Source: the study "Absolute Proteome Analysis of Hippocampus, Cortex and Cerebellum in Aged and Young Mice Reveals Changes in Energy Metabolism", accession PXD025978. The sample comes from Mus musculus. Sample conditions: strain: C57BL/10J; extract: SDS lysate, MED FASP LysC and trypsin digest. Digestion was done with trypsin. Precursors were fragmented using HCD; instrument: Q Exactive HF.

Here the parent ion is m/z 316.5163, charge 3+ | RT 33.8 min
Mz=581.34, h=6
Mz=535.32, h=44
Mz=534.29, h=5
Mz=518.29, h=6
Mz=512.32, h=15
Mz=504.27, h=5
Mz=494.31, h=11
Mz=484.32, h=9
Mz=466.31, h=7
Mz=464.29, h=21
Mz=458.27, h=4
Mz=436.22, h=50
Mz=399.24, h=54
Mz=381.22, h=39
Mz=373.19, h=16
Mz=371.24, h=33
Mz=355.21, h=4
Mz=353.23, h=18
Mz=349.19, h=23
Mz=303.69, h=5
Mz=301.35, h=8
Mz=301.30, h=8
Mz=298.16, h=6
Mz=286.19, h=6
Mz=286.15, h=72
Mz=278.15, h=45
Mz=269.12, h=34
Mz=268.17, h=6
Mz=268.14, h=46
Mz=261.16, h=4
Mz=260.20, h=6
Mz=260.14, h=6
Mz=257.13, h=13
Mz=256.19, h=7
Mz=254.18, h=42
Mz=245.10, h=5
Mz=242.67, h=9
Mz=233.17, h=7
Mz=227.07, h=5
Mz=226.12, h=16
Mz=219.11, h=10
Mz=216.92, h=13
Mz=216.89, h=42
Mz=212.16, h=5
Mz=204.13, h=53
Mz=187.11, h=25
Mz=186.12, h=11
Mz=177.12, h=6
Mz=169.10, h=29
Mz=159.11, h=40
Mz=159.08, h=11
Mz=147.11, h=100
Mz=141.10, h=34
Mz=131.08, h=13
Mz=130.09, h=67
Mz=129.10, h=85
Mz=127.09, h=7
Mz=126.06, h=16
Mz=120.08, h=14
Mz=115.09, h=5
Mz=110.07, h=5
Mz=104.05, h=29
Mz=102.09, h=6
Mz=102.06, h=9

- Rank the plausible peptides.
  * ERLLSAMK [firm]

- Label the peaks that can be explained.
  147.11 y1, 278.15 y2, 349.19 y3, 436.22 y4, 286.15 b2, 399.24 b3, 512.32 b4, 129.10 y1-H2O, 130.09 y1-NH3, 260.14 y2-H2O, 268.14 b2-H2O, 269.12 b2-NH3, 381.22 b3-H2O, 494.31 b4-H2O, 581.34 b5-H2O, 102.06 a1, 371.24 a3, 484.32 a4, 131.08 internal-SA-CO, 159.08 internal-SA, 104.05 imm. M

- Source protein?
  Kinectin (Ktn1, Q61595), residues 341 to 348.

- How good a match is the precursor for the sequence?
  The calculated m/z equals 316.5163; accordingly, the error equals +0.1 ppm.